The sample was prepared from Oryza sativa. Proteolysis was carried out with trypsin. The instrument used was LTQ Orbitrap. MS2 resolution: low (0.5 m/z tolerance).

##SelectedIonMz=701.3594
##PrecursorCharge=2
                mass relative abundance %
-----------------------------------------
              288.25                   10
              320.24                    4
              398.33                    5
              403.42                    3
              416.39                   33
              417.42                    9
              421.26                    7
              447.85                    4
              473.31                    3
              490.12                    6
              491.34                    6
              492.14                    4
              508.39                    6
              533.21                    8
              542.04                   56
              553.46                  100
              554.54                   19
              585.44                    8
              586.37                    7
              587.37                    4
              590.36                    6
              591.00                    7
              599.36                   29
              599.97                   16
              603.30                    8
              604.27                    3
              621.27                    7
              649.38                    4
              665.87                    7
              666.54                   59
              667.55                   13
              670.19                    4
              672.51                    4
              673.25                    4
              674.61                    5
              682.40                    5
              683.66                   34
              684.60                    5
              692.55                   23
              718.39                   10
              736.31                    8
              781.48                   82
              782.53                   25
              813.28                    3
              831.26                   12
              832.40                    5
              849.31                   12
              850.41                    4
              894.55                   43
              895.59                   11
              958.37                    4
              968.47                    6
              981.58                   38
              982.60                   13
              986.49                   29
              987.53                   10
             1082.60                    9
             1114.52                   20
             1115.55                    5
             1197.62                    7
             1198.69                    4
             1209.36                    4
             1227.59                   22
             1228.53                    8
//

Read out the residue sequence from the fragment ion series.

The precursor's neutral mass is 1400.704 Da, given m/z 701.3594 and charge 2+.

y series, read from the C-terminus, beginning at water plus a proton (19.018):
y2 288.25: +269.23 = possibly L/I + R
y3 416.39: +128.14 = K/Q
y4 553.46: +137.07 = H
y5 666.54: +113.08 = L/I
y6 781.48: +114.94 = D
y7 894.55: +113.07 = L/I
y8 981.58: +87.03 = S
y9 1082.60: +101.02 = T
y10 1197.62: +115.02 = D
Delta (MH+ - last y): 204.09 = possibly F + G, or G + M(+15.99)

The b ions, taken from the N-terminus, build up from a proton (1.007):
b? 320.24: +319.23 = possibly R + Y
b? 421.26: +101.02 = T
b? 621.27: +200.01 = possibly A + E, or L/I + S, or T + V
b? 736.31: +115.04 = D
b? 849.31: +113.00 = L/I
b? 986.49: +137.18 = H
b? 1114.52: +128.03 = K/Q
b? 1227.59: +113.07 = L/I
Interval from the last b ion to the full peptide (MH+ less H2O): 156.11 = R

These singly charged ions give only part of the sequence: [204.09 Da]DTSLDLH(K/Q)LR. Leu and Ile weigh the same, so both are written L.

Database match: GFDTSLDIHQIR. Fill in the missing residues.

204.09 Da is GF, whose residues add up to 204.090.
Total: 1400.705 Da calculated, 1400.704 Da from the precursor.

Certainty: 99%
What each peak is: 288.25 [y2]; 320.24 [b3]; 398.33 [y3-18]; 416.39 [y3]; 417.42 [y3 M+1]; 421.26 [b4]; 447.85 [y7(2+)]; 542.04 [y9(2+)]; 553.46 [y4]; 554.54 [y4 M+1]; 599.36 [y10(2+)]; 603.30 [b6-18]; 604.27 [b6-18 M+1]; 621.27 [b6]; 649.38 [y5-17]; 666.54 [y5]; 667.55 [y5 M+1]; 692.55 [prec-18(2+)]; 718.39 [b7-18]; 736.31 [b7]; 781.48 [y6]; 782.53 [y6 M+1]; 849.31 [b8]; 850.41 [b8 M+1]; 894.55 [y7]; 895.59 [y7 M+1]; 968.47 [b9-18]; 981.58 [y8]; 982.60 [y8 M+1]; 986.49 [b9]; 987.53 [b9 M+1]; 1082.60 [y9]; 1114.52 [b10]; 1115.55 [b10 M+1]; 1197.62 [y10]; 1198.69 [y10 M+1]; 1227.59 [b11]; 1228.53 [b11 M+1]